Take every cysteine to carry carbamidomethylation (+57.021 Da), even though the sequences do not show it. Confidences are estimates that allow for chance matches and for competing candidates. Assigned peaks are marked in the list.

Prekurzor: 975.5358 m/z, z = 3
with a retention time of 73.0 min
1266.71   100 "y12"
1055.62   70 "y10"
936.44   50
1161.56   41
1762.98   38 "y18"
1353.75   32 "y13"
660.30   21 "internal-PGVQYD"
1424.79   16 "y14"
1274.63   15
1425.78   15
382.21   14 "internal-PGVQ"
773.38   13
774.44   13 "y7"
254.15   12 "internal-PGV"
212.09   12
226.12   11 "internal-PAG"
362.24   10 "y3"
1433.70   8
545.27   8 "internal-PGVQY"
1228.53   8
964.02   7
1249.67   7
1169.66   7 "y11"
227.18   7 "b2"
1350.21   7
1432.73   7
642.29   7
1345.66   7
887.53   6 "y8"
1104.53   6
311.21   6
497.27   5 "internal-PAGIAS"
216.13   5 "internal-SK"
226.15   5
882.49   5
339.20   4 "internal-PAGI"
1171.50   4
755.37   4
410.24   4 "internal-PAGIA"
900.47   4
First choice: LLPGVQYDIYPAGIASPNPALNQAVSKK, 90%
Elemental formula: C134H214N34O39 | Precursor error: +1.6 ppm | Bond coverage: 10 of 27 | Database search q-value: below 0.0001 | Protein match: MIF4G domain-containing protein (SMACR_02142, A0A8S8ZRA9) | Residues: 780-807 | Precursor neutral mass: 2923.586 Da | Stretches of unproven order: P3-Y10, P11-I14, P19-A20, N22-V25, S26-K28

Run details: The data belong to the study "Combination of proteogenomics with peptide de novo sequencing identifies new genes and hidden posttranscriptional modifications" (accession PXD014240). The origin of the sample is Sordaria macrospora. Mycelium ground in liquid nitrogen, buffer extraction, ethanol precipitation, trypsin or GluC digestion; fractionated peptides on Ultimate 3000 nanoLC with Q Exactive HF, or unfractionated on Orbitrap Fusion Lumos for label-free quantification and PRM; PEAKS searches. Recorded for this sample: strain: R19027 (wild type); genotype: wild type; genome: PRJNA391581; material: mycelium; time: 7 days; medium: BMM liquid medium; method: trypsin digestion, pH 8. The peptides result from digestion with trypsin.